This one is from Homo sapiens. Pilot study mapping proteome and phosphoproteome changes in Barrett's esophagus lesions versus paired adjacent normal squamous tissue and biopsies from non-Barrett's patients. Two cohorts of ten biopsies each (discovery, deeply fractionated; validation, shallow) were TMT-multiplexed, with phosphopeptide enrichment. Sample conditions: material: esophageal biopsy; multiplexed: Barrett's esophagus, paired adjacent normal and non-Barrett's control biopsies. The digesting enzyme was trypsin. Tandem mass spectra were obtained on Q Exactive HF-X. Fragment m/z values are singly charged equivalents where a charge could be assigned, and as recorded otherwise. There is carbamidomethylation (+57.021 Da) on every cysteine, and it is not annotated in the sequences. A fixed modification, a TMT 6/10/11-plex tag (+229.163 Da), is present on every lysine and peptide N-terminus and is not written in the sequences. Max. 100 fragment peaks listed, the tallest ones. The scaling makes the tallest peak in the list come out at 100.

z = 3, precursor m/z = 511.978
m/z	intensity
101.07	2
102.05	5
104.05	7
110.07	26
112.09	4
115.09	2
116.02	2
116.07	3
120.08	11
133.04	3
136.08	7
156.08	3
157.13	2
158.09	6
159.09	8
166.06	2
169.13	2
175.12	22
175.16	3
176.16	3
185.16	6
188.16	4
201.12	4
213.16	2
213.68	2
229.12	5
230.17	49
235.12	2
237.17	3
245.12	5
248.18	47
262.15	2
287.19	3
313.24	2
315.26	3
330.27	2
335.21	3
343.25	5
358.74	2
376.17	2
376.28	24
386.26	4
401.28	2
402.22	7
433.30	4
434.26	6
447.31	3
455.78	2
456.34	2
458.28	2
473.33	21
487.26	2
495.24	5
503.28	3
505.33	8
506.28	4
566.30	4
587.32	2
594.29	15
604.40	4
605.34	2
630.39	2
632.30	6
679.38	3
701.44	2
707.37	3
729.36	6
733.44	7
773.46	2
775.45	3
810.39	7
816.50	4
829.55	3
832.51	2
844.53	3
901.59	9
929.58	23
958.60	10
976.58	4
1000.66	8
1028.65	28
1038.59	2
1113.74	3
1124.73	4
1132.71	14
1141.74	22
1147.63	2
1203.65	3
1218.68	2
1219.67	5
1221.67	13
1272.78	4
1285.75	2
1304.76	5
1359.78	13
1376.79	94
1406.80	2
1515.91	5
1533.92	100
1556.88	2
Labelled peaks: 104.05 [imm M] | 112.09 [imm R-17] | 158.09 [y1-17] | 175.12 [y1] | 230.17 [cleaved tag] | 245.12 [y2-17] | 262.15 [y2] | 287.19 [b1] | 376.17 [y3-17] | 402.22 [b2] | 506.28 [y4] | 605.34 [y5] | 775.45 [y7] | 816.50 [b4] | 901.59 [a5] | 929.58 [b5] | 1000.66 [a6] | 1028.65 [b6] | 1113.74 [a7] | 1132.71 [y8] | 1141.74 [b7] | 1272.78 [b8] | 1533.92 [precursor]
Interpretation: GDKGLVLMSR (99%)
Modifications: only the fixed ones; Cleavages seen: 9 of 9; Neutral mass: 1532.912 Da; Cleavage: one end was not made by the enzyme; Order taken from the database: none